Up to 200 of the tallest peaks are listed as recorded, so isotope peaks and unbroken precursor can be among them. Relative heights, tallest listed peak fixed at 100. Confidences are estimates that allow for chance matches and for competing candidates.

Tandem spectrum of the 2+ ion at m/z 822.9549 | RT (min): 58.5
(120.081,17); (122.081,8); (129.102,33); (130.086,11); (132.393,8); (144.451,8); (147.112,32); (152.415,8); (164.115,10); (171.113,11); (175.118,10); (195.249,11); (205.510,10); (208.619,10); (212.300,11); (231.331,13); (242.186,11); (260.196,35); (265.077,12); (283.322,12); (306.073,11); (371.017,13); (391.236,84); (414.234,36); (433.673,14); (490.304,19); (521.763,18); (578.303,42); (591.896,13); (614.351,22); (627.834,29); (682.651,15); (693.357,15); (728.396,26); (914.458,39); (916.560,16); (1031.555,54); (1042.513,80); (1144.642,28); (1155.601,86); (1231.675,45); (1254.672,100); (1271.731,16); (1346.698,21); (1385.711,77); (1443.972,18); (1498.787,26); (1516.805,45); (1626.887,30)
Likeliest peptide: KGLDSLNADQLVMLK
Posterior probability: 99%
Formula: C71H125N19O23S; Calculated monoisotopic mass: 1643.8916 Da; Precursor error: +2.2 ppm; Matched intensity: 78%; Protein's organism: Staphylococcus aureus; Precursor neutral mass: 1643.895 Da; Order not fixed by the main ion series: G2-L3, A8-D9
Explained peaks: [(1254.672, "b12"), (1155.601, "b11"), (391.236, "y3"), (1042.513, "b10"), (1385.711, "b13"), (1031.555, "y9"), (1231.675, "y11"), (1516.805, "y14"), (578.303, "b11^2"), (914.458, "b9"), (414.234, "b4"), (260.196, "y2"), (129.102, "y1-H2O"), (147.112, "y1"), (627.834, "b12^2"), (1144.642, "y10"), (1498.787, "b14"), (728.396, "b7"), (614.351, "b6"), (1346.698, "y12"), (490.304, "y4"), (521.763, "b10^2"), (693.357, "b13^2"), (242.186, "y2-H2O"), (130.086, "y1-NH3"), (171.113, "internal-GL")]

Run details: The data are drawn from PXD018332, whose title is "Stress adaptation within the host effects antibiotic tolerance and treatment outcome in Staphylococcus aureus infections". organism=Staphylococcus aureus. Experimental condition: extract: insoluble protein fraction, trypsin digest. Enzyme used for proteolysis: trypsin. Acquisition was done on Q Exactive.